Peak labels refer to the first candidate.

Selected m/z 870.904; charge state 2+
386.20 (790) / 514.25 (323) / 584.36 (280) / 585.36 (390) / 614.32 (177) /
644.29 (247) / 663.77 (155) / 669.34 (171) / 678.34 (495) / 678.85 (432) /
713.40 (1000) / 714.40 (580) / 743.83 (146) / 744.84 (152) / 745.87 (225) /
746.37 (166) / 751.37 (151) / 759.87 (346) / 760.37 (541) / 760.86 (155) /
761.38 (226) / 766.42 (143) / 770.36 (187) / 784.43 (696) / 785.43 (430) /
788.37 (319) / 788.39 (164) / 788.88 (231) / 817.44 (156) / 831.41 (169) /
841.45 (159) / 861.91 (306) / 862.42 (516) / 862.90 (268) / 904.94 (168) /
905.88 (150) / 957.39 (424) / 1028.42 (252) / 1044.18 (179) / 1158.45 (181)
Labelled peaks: y3 = 386.20 | y4 = 514.25 | y9 = 957.39 | y10 = 1028.42 | b6 = 584.36 | b7 = 713.40 | b8 = 784.43 | b9 = 841.45 | b13 2+ = 614.32 | b14 2+ = 678.34 | b15 2+ = 759.87 | b16 2+ = 788.37 | b8-H2O = 766.42 | p-H2O 2+ = 861.91 | b7 iso1 = 714.40 | b8 iso1 = 785.43
Top hit: VVDKAAEAGGAEEQYGF
Confidence in the match: confident
Elemental formula: C76H113N19O28
Theoretical neutral mass: 1739.8002 Da
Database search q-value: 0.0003
Organism: Homo sapiens
Measured neutral mass: 1739.793 Da
Cleavage: one end was not made by the enzyme
Residues whose order the peaks leave open: V1-A6, G10-E13

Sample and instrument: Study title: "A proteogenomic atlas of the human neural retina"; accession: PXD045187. The sample comes from Homo sapiens. Sample conditions: material: neural retina; clinical group: healthy (no visual impairment). Protease: chymotrypsin. Instrument for these spectra: timsTOF Pro 2. Fragments were measured at unit resolution, so match them within 0.5 m/z.